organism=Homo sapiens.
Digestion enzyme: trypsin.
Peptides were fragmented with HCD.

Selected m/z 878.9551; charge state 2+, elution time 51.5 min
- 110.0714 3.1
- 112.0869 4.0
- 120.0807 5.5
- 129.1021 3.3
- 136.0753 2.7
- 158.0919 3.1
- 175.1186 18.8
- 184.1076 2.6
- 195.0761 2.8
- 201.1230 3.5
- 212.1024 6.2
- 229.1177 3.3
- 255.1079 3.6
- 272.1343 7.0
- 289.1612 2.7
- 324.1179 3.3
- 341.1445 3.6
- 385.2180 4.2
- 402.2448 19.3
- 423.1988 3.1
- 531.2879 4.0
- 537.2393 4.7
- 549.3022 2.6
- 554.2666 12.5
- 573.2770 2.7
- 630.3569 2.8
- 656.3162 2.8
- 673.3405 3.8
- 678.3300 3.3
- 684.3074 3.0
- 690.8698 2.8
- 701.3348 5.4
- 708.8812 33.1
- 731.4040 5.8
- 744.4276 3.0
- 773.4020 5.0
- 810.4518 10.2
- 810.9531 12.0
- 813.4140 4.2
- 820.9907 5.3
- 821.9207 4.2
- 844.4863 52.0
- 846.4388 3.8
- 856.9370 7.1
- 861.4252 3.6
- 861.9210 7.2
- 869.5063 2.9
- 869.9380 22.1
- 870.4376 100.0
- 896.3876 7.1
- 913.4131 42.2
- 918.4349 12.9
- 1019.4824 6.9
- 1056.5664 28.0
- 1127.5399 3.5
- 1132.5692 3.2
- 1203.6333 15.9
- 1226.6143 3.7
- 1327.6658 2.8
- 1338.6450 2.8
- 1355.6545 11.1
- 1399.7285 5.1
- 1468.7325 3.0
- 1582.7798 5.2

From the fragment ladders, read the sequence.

The precursor is at m/z 878.9551, its charge is 2+, and its neutral mass is 1755.896 Da.

For the y series, read from the C-terminus and start from water plus a proton (19.018):
y1 175.1186: +156.1008 = R
y2 289.1612: +114.0426 = N
y3 402.2448: +113.0836 = L/I
y4 531.2879: +129.0431 = E
y5 630.3569: +99.0690 = V
y6 731.4040: +101.0471 = T
y7 844.4863: +113.0823 = L/I
y9 1056.5664: +212.0801 = a gap that could be D + P
y10 1203.6333: +147.0669 = F
Last y -> MH+ (whole peptide): 553.27 = an unassigned stretch

The b-ion series, read from the N-terminus, with a start of 1.007 (one proton):
b2 212.1024: +211.0951 = a gap that could be N + P
b3 341.1445: +129.0421 = E
b5 554.2666: +213.1221 = a gap that could be G + R, or N + V
b6 701.3348: +147.0682 = F
b8 913.4131: +212.0783 = a gap that could be D + P
b10 1127.5399: +214.1268 = a gap that could be L/I + T
b11 1226.6143: +99.0744 = V
b12 1355.6545: +129.0402 = E
b13 1468.7325: +113.0780 = L/I
b14 1582.7798: +114.0473 = N
Final b -> MH+ less water: 156.11 = R

Putting the steps together: <211.0951>E<213.1221>F<212.0783>LTVELNR. This is not a full sequence. Leu and Ile weigh the same, so both are written L.

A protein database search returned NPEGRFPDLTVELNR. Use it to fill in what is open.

NP accounts for the 211.0951 gap (calc. 211.096).
GR accounts for the 213.1221 gap (calc. 213.123).
PD accounts for the 212.0783 gap (calc. 212.080).
The whole peptide comes to 1755.890 Da, against 1755.896 measured.

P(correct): 90%
Assignments:
mz,ion
870.4376,precursor-NH3 2+
844.4863,y7
913.4131,b8
708.8812,y12 2+
1056.5664,y9
869.9380,precursor-H2O 2+
402.2448,y3
175.1186,y1
1203.6333,y10
554.2666,b5
1355.6545,b12
896.3876,b8-NH3
272.1343,y2-NH3
212.1024,b2
731.4040,y6
120.0807,imm. F
701.3348,b6
1582.7798,b14
1399.7285,y12-NH3
773.4020,y13 2+
537.2393,b5-NH3
385.2180,y3-NH3
821.9207,y14 2+
813.4140,y14-NH3 2+
112.0869,imm. R-NH3
531.2879,y4
673.3405,a6
1226.6143,b11
341.1445,b3
1127.5399,b10
201.1230,internal TV
229.1177,internal DL
678.3300,b12 2+
324.1179,b3-NH3
158.0919,y1-NH3
684.3074,b6-NH3
1468.7325,b13
195.0761,b2-NH3
630.3569,y5
1327.6658,a12
289.1612,y2
184.1076,a2